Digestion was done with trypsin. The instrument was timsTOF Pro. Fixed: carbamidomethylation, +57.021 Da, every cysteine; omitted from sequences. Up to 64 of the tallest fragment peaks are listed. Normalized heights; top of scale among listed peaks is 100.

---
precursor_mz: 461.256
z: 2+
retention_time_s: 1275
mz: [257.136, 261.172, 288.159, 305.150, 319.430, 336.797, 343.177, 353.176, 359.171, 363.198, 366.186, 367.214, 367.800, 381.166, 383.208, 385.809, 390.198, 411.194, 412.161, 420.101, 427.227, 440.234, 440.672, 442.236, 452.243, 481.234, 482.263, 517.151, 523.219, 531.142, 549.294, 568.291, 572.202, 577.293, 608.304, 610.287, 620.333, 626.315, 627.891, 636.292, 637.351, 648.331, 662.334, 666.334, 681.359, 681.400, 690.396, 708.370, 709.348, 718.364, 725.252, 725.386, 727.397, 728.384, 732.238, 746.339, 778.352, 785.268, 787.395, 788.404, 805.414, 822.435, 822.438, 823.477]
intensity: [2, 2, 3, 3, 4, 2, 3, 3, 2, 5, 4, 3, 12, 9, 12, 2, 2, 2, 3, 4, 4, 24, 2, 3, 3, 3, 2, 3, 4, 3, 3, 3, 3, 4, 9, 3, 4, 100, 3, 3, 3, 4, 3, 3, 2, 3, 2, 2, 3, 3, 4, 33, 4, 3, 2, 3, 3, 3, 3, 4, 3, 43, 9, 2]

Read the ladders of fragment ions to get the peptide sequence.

Since the precursor at m/z 461.256 has charge 2+, its neutral mass is 920.497 Da.

y series, reading in from the C-terminus, initial value water plus a proton (19.018):
y 383.208: +364.190 = an unread stretch
y 440.234: +57.026 = G
y 626.315: +186.081 = W
y 725.386: +99.071 = V
y 822.438: +97.052 = P
Interval from the last y ion to the full peptide (MH+): 99.07 = V

So far the sequence reads VPVWG(364.190 Da), with masses in place of the unread parts.

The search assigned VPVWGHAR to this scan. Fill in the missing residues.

364.190 = HAR (calculated 364.197)
Its calculated mass is 920.498 Da, and the precursor gives 920.497.

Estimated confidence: near certain, 99%
Assignments: 383.21 = y3; 440.23 = y4; 626.32 = y5; 725.39 = y6; 363.20 = y6++; 822.44 = y7; 366.19 = y3-NH3; 305.15 = y5-NH3++; 708.37 = y6-NH3; 805.41 = y7-NH3; 452.24 = prec-H2O++; 343.18 = internal VWG; 381.17 = internal WGH; 577.29 = internal PVWGH